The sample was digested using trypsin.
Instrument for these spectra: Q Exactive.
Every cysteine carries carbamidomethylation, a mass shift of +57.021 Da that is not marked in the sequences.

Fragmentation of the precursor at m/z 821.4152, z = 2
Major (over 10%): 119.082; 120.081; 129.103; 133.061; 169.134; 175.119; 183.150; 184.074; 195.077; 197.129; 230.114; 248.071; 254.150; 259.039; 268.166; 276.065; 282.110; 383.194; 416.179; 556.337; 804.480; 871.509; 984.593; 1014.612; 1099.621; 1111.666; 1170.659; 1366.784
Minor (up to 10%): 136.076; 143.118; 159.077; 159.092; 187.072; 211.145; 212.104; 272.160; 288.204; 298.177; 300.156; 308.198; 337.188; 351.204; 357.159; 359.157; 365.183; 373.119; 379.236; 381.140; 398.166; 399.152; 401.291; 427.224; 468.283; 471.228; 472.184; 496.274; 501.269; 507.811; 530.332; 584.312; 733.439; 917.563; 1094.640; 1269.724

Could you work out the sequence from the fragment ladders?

The neutral mass calculated from the precursor m/z 821.4152 and charge 2+ is 1640.816 Da.

y series, read from the C-terminus, starting from water plus a proton (19.018):
y1 175.119: +156.101 = R
y2 288.204: +113.085 = L/I
y3 401.291: +113.087 = L/I
y4 530.332: +129.041 = E
y ion 871.509: +341.177 = a gap, left open
y ion 984.593: +113.084 = L/I
y ion 1099.621: +115.028 = D
y ion 1170.659: +71.038 = A
y ion 1269.724: +99.065 = V
y ion 1366.784: +97.060 = P
From the final y ion to the whole peptide (MH+): 275.04 = a gap (could be C(+57.02) + D, in either order)

Reading the b ions from the N-terminus, with a proton (1.007) as the start:
b2 276.065: +275.058 = a gap (could be C(+57.02) + D, in either order)
b3 373.119: +97.054 = P
b4 472.184: +99.065 = V

Sequence with mass gaps: <275.058>PVADL<341.177>ELLR. L is written for L/I.

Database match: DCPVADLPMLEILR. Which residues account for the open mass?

DC[+57.0215] weighs 275.058, for the gap of 275.058.
PML weighs 341.177, for the gap of 341.177.
The peptide's calculated mass is 1640.827 Da.

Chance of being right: 0.90
Peaks accounted for: y1 (175.12) | y2 (288.20) | y3 (401.29) | y4 (530.33) | y7 (871.51) | y8 (984.59) | y9 (1099.62) | y10 (1170.66) | y11 (1269.72) | y12 (1366.78) | b2 (276.07) | b3 (373.12) | b4 (472.18) | a2 (248.07) | PVA internal (268.17) | ADL internal (300.16) | CPV internal (357.16) | PVAD internal (383.19) | PMLE internal (471.23) | PVADL internal (496.27) | PMLEI internal (584.31)